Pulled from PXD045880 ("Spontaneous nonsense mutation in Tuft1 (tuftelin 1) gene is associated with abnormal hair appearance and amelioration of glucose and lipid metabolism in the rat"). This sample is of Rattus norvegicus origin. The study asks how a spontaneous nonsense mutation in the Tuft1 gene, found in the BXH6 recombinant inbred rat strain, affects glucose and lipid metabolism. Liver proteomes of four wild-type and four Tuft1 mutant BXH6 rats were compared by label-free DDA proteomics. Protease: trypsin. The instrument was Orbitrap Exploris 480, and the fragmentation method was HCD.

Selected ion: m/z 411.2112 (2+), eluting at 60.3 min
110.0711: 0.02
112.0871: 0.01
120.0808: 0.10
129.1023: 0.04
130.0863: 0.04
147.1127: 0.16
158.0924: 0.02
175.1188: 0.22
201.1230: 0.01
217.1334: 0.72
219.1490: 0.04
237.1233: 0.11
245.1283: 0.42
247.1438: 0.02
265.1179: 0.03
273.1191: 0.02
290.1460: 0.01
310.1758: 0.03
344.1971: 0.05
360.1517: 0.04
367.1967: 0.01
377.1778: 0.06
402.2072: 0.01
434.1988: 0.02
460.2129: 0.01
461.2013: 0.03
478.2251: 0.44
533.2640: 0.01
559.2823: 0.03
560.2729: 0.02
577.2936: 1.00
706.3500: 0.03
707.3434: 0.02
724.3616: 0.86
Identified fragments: 175.1188 is y1 +R, 377.1778 is y3 +DS, 577.2936 is y5 +LS, 245.1283 is b2 +FP, 560.2729 is b5 +LSD, 158.0924 is y1-NH3, 360.1517 is y3-NH3, 559.2823 is y5-H2O, 217.1334 is a2, 402.2072 is precursor-H2O++, 201.1230 is int(LS), 112.0871 is imm(R-NH3), 120.0808 is imm(F)
Best hit: FPLSDSR
ID confidence: less likely, 35%
Lower-ranked matches: PFLSDSR, less likely, 35%; PFSTVDR, less likely, 15%; none of these, less likely, 15%